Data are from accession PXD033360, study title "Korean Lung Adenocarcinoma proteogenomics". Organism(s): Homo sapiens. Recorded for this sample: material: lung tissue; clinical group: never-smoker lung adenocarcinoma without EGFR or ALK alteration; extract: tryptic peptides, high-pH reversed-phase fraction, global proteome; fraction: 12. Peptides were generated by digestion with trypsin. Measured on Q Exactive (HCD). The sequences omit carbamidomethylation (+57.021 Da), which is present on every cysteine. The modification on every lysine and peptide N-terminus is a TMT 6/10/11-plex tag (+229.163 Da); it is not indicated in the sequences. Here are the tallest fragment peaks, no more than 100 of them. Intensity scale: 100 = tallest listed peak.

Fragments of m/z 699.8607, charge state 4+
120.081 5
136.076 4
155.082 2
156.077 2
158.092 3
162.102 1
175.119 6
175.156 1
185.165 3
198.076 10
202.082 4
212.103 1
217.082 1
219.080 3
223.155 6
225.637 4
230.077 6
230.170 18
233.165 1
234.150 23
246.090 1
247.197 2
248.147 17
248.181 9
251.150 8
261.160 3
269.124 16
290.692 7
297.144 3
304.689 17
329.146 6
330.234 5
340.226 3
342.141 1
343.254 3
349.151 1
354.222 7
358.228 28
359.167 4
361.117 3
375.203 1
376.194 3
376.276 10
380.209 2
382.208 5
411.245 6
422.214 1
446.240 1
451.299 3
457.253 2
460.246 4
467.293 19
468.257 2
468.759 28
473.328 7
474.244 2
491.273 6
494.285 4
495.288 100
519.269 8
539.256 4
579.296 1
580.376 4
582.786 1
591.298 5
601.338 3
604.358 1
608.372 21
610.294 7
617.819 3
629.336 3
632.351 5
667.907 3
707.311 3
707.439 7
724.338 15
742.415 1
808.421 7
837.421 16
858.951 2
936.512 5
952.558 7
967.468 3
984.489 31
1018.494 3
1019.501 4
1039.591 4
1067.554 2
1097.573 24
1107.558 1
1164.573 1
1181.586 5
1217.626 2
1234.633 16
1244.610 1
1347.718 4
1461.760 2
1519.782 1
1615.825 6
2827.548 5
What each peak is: F immonium 120.08, Y immonium 136.08, int PG 155.08, y1-17 158.09, y1 175.12, int NS 202.08, int NP 212.10, int HI-28 223.16, int ND 230.08, intact tag 230.17, int LF-28 233.17, int MN 246.09, b2(2+) 248.15, int HI 251.15, int LF 261.16, int NPG 269.12, b3(2+) 304.69, int VND 329.15, a1 330.23, int NAY 349.15, b4(2+) 354.22, b1 358.23, y3-17 359.17, int NDM 361.12, int FIN 375.20, y3 376.19, int PGNL 382.21, b5(2+) 411.25, int GNLH 422.21, int FINA 446.24, b6-17(2+) 460.25, a2 467.29, b6(2+) 468.76, b2 495.29, int PGNLH 519.27, y4 539.26, a3 580.38, b8-17(2+) 582.79, b8(2+) 591.30, b3 608.37, y5 610.29, y10(2+) 617.82, int PGNLHL 632.35, y6-17 707.31, b4 707.44, y6 724.34, y14(2+) 808.42, y7 837.42, b6 936.51, y8-17 967.47, y8 984.49, b7 1067.55, y9 1097.57, b8-17 1164.57, b8 1181.59, y10 1234.63, y11 1347.72, y12 1461.76, y14 1615.83
Possible peptides:
- QHIVNDMNPGNLHLFINAYNSR: 99%
Mods: only the fixed ones; Calculated mass: 2795.4129 Da; Share of listed intensity explained: 78%; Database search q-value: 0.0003; Protein's organism: Homo sapiens; Order not fixed by the main ion series: P9-G10, N20-S21